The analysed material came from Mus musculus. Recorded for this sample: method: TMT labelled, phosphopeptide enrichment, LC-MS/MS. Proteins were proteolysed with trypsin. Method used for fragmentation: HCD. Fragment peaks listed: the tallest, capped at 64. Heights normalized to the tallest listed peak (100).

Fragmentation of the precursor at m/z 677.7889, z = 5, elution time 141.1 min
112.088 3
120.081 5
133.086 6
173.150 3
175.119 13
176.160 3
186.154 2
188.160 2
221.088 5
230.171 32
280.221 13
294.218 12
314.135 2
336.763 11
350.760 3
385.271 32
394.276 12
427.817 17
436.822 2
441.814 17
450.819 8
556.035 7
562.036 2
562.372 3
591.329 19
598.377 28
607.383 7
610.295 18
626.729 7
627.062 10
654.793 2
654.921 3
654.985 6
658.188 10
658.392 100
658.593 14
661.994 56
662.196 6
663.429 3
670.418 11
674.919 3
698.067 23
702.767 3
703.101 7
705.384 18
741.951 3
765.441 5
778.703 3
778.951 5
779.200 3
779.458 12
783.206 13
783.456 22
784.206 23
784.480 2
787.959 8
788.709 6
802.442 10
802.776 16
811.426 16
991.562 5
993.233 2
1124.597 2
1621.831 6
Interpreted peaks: 175.119 -> y1 +R, 610.295 -> y5, 591.329 -> y8²⁺ +VK[TMT6plex]D, 705.384 -> y10²⁺ +LD, 1621.831 -> y12 +PD, 811.426 -> y12²⁺, 698.067 -> y14³⁺ +LK[TMT6plex], 802.442 -> y17³⁺ +PTD, 294.218 -> b1²⁺ +[TMT6plex]-K[TMT6plex], 350.760 -> b2²⁺ +L, 385.271 -> b3-H3PO4²⁺, 441.814 -> b4-H3PO4²⁺, 598.377 -> b7-H3PO4²⁺, 654.921 -> b8-H3PO4²⁺, 658.188 -> parent-H3PO4⁵⁺, 314.135 -> PTD internal, 784.480 -> PTDLK[TMT6plex] internal, 112.088 -> imm(R-NH3), 120.081 -> imm(F), 230.171 -> tag ion, 802.776 -> y17³⁺+i
Candidate peptides:
#1 [TMT6plex]-K[TMT6plex]LS[Phospho]LPTDLK[TMT6plex]PDLDVK[TMT6plex]DNSFSR (prob. 0.55)
#2 [TMT6plex]-K[TMT6plex]LSLPT[Phospho]DLK[TMT6plex]PDLDVK[TMT6plex]DNSFSR (prob. 0.40)
The peaks do not settle the modification site.
Source protein: Syntaxin-binding protein 5 (Stxbp5, Q8K400); Taxon: Mus musculus; Measured neutral mass: 3383.908 Da